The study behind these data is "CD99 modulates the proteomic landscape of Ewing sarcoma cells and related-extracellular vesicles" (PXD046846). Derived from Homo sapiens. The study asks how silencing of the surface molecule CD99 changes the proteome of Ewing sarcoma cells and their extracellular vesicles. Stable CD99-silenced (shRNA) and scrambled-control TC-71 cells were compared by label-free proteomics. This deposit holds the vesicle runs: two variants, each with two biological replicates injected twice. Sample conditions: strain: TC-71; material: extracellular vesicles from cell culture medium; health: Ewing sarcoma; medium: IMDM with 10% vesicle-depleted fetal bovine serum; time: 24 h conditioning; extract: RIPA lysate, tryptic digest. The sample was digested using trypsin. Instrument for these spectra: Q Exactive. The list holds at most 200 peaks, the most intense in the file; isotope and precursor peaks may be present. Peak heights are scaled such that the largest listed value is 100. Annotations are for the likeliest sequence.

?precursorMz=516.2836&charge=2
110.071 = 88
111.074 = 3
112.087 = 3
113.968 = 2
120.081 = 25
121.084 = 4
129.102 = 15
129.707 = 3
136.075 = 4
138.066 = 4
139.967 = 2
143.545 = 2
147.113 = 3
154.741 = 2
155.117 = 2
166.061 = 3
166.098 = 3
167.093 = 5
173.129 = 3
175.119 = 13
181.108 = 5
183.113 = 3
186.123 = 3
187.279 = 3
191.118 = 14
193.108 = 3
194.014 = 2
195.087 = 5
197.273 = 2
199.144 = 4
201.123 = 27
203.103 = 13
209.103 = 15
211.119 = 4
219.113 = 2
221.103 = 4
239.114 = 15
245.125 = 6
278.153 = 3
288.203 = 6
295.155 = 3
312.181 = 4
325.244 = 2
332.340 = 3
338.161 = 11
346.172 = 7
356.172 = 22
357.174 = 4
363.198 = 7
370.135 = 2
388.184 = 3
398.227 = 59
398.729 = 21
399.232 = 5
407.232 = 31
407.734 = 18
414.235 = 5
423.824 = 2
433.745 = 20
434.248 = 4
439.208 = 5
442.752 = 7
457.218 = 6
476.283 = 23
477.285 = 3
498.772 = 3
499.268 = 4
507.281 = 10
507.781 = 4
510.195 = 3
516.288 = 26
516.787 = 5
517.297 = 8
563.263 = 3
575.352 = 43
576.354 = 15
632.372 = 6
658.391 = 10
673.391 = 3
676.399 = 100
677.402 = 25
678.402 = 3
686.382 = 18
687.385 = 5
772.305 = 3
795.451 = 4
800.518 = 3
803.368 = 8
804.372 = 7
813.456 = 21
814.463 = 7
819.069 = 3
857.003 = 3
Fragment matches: y6 676.399, immonium H 110.071, y7-18^2 398.227, y5 575.352, y7^2 407.232, int. TV 201.123, p^2 516.288, immonium F 120.081, y6 iso1 677.402, y4 476.283, b3 356.172, y7-18^2 iso1 398.729, y7 813.456, y8-18^2 433.745, y7^2 iso1 407.734, int. HT 239.114, int. AH 209.103, y5 iso1 576.354, a2 191.118, y1 175.119, b3-18 338.161, y6-18 658.391, p-18^2 507.281, y3-17 346.172, y7 iso1 814.463, y3 363.198, y8^2 442.752, y2-17 245.125, b4 457.218, y7-18^2 iso2 399.232, b4-18 439.208, int. AH-28 181.108, p^2 iso1 516.787, y8-18^2 iso1 434.248, int. HT-28 211.119, int. HT-18 221.103, b3 iso1 357.174, y7-18 795.451, p-18^2 iso1 507.781, immonium F iso1 121.084, y6 iso2 678.402, immonium H iso1 111.074, y4 iso1 477.285, immonium R-17 112.087, int. TV-28 173.129, int. TV-18 183.113, b2 219.113
Candidates:
  FAHTVITSR (secure, 99%)
Chemical formula: C46H74N14O13; Monoisotopic mass: 1030.5560 Da; Precursor mass error: -3.2 ppm; Bond coverage: 7 of 8; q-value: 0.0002; Source protein: Inter-alpha-trypsin inhibitor heavy chain H4 (ITIH4, Q3T052); Protein positions: 49-57; Species: Bos taurus; Observed mass: 1030.553 Da; Residues whose order the peaks leave open: T7-S8